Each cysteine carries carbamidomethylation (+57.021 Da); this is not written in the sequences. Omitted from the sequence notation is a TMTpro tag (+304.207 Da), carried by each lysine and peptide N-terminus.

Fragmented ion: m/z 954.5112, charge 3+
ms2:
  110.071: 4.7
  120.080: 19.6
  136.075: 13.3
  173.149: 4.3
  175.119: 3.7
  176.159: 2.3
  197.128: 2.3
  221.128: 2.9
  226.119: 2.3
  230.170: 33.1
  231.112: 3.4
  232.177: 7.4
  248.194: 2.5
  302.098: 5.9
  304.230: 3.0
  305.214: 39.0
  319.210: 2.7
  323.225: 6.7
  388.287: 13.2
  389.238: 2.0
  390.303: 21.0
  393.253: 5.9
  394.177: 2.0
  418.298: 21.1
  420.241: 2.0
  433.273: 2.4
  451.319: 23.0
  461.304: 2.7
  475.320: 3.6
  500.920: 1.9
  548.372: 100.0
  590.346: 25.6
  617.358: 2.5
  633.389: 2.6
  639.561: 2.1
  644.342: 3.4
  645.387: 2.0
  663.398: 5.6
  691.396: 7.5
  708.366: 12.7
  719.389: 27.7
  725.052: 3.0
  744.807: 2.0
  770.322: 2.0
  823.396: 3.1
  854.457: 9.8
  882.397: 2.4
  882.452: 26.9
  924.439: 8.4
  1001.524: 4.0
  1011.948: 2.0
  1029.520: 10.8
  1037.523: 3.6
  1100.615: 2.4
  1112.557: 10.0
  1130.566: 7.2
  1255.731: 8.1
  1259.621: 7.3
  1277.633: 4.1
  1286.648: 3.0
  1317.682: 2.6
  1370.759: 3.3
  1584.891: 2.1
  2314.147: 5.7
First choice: IGDEYFTFITDCKDPK [0.99]
Modifications: only the fixed ones | Monoisotopic mass: 2860.5139 Da | Precursor error: -0.7 ppm | Protein match: T-complex protein 1 subunit gamma (Cct3, P80318) | Protein positions: 355-370 | Protein's organism: Mus musculus | Residues the ladder does not order: I9-T10, C12-K13
Explained peaks:
mz,ion
548.372,y2
305.214,whole tag
719.389,b4
882.452,b5
590.346,b3
451.319,y1
418.298,b1
390.303,a1
120.080,imm(F)
136.075,imm(Y)
708.366,int(DCK)
1029.520,b6
1112.557,b7-H2O
854.457,a5
1255.731,y5
691.396,a4
1259.621,b8-H2O
1130.566,b7
302.098,int(GDE)
2314.147,b14
663.398,y3
1277.633,b8
1001.524,a6
475.320,b2
1370.759,y6
823.396,int(DCKD)
1584.891,y8
645.387,y3-H2O

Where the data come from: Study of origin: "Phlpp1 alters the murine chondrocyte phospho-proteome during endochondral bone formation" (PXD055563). Sample organism: Mus musculus. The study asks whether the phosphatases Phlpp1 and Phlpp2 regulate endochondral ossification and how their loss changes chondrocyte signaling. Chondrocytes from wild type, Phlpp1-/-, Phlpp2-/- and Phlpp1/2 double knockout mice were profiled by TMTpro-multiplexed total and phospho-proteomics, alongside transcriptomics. Cleavage enzyme: trypsin. MS instrument: Orbitrap Fusion Lumos.